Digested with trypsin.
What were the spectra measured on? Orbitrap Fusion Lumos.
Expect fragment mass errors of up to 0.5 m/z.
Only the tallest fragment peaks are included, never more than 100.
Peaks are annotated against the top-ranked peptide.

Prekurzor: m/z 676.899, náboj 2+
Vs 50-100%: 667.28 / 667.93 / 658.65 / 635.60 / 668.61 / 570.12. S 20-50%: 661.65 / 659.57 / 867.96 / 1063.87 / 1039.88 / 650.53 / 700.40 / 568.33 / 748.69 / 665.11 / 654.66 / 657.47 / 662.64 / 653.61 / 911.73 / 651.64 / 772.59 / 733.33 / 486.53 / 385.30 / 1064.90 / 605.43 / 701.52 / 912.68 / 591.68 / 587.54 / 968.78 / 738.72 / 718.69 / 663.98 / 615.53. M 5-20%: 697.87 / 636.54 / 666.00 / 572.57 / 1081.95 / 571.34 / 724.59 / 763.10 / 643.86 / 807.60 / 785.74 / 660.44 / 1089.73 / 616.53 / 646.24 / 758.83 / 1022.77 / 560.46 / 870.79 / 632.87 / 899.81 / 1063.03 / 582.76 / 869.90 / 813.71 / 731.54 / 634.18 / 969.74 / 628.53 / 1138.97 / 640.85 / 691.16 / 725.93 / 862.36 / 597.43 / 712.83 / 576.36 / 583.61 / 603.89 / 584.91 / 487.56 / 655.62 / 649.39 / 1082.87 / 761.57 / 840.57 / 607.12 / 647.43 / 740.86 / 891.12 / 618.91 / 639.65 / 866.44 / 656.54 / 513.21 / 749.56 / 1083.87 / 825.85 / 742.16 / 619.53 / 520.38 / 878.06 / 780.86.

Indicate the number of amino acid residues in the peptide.
Length: 14 residues.

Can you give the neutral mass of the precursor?
From (m/z − 1.00728) × 2 we get 1351.783 Da.

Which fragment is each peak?
385.30 -> y3, 486.53 -> y4, 568.33 -> b7, 615.53 -> y5, 667.93 -> p-H2O(2+), 738.72 -> b9, 785.74 -> y7, 968.78 -> b11, 1063.87 -> b12-H2O, 1064.90 -> b12-H2O iso1

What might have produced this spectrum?
AVAAAALLGETLPR
Confidence in the match: 0.98

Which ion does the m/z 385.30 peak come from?
At m/z 385.30 the ion is y3, which denotes the last 3 residues (LPR), charge 1+.

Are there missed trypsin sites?
None.

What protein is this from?
Clu domain-containing protein (SELMODRAFT_443515, D8S1X5), residues 1380 to 1393; it is shared, with other genes numbering 1.

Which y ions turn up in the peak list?
y3, y4, y5 and y7.